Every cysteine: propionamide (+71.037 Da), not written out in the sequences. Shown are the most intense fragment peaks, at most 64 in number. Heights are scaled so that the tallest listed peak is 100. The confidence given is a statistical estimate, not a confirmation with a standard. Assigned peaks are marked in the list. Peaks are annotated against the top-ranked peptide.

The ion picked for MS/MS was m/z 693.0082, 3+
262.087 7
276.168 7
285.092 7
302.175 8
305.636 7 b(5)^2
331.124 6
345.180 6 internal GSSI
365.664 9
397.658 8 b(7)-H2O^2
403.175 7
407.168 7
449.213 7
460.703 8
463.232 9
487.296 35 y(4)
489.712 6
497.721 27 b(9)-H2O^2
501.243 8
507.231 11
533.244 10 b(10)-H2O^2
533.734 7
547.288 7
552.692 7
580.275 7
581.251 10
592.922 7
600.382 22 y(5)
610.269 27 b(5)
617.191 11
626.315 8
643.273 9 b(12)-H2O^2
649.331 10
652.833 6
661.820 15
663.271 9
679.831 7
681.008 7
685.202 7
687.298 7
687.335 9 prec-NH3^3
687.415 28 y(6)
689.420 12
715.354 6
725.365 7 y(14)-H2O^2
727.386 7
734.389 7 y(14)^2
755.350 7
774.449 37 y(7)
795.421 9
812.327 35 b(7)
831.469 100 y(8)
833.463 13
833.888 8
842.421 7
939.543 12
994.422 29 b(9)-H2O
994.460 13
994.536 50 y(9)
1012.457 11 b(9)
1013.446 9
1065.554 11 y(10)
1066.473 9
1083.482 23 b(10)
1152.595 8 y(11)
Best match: (+27.99)-HEALMSDLSAYGSSIQALR
Match probability: 0.70
Measured neutral mass: 2076.003 Da

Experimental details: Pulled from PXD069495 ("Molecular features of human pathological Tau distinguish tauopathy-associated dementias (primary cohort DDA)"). The material is from Homo sapiens. Conditions of this sample: material: cerebral cortex; clinical group: chronic traumatic encephalopathy; extract: sarkosyl-insoluble fraction. enzyme=trypsin. Data acquired on timsTOF Pro.